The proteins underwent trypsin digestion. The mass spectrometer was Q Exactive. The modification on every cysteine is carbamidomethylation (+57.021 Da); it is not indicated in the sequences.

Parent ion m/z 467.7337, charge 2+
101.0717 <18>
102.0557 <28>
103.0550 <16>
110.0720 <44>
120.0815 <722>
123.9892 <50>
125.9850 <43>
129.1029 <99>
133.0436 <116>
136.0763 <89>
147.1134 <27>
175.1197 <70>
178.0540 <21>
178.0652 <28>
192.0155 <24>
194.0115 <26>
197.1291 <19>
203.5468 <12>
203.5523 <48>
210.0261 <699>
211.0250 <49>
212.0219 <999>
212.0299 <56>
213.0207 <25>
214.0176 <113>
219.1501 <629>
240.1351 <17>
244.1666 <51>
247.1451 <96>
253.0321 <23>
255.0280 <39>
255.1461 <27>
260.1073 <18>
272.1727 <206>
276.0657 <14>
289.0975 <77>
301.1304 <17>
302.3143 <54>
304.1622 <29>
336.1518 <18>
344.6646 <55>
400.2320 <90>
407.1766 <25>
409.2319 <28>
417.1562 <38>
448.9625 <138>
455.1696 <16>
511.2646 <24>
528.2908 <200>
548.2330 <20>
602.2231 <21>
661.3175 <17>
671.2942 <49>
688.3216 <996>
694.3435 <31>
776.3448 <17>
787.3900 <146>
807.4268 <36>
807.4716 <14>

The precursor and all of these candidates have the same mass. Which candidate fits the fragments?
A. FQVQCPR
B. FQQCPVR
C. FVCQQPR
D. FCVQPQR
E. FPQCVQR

FVCQQPR, option C.

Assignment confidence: high
Peak annotations: y5+ (688.32), Imm-F (120.08), a2+ (219.15), y2+ (272.17), y4+ (528.29), y6+ (787.39), Imm-C(cam) (133.04), b2+ (247.15), y3+ (400.23), internal CQ (289.10), y1+ (175.12), y5++ (344.66), y5-NH3+ (671.29), internal CQQ (417.16), y2-NH3+ (255.15), b3+ (407.18), y4-NH3+ (511.26), y5-NH3++ (336.15), internal VC (260.11), Imm-Q (101.07)